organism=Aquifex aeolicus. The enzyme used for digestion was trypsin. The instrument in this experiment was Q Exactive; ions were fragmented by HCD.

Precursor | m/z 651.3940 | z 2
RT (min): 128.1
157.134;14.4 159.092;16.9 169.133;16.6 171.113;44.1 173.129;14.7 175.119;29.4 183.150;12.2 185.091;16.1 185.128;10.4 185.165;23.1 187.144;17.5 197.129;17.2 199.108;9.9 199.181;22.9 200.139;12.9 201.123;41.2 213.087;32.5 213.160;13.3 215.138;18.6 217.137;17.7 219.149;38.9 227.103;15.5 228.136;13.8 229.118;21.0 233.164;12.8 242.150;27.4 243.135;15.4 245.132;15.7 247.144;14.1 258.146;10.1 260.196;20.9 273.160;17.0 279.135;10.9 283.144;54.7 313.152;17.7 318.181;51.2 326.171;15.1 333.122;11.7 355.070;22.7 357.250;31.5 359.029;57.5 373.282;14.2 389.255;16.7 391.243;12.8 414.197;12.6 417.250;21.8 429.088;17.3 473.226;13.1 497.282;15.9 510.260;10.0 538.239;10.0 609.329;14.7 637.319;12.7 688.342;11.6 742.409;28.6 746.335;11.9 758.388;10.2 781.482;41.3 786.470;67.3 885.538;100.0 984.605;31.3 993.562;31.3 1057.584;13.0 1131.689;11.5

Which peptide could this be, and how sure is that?
VAFVVGNEILIK
Confidence: 99%
Could also be: none

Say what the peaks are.
- y8+, 885.54
- y7+, 786.47
- b3+, 318.18
- b2+, 171.11
- y9+, 984.61
- b4+, 417.25
- y2+, 260.20
- a4+, 389.26
- y3+, 373.28
- int(GNEI), 414.20
- y10+, 1131.69

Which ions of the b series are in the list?
b2, b3 and b4.